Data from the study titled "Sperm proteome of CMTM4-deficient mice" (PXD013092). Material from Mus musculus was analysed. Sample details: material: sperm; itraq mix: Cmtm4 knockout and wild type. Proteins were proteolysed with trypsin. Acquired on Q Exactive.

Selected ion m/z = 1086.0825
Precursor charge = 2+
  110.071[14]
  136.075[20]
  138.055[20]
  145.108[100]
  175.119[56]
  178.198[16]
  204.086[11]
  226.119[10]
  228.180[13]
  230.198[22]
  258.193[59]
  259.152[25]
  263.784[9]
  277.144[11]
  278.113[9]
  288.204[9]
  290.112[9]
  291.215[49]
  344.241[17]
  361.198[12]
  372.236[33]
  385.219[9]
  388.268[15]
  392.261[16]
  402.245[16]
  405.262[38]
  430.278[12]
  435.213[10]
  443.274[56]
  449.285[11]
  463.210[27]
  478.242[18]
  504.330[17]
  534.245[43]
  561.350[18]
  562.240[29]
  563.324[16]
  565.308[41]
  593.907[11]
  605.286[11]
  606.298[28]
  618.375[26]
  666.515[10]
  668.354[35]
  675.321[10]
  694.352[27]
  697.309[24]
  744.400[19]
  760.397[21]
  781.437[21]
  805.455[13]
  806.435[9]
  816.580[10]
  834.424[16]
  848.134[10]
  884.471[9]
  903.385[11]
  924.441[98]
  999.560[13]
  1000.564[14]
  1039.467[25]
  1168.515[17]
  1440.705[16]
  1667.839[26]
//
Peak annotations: y1 (175.119); y2 (288.204); y3 (402.245); y4 (565.308); y5 (694.352); y7 (924.441); y8 (1039.467); y9 (1168.515); y10 (1440.705); y13 (1667.839); y13 2+ (834.424); b1 (258.193); b2 (405.262); b3 (504.330); b4 (561.350); b5 (618.375); y3-NH3 (385.219); a1 (230.198); immonium Y (136.075); cleaved tag (145.108)
Likeliest peptide: [+144.1021]-IFVGGIK[+144.1021]EDTEEYNLR
Reliability: 99%
Precursor mass error: -0.4 ppm; Share of listed intensity explained: 45%; Backbone bonds with an ion: 14 of 15; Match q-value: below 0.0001; Precursor neutral mass: 2170.150 Da; Residues the ladder does not order: T10-E11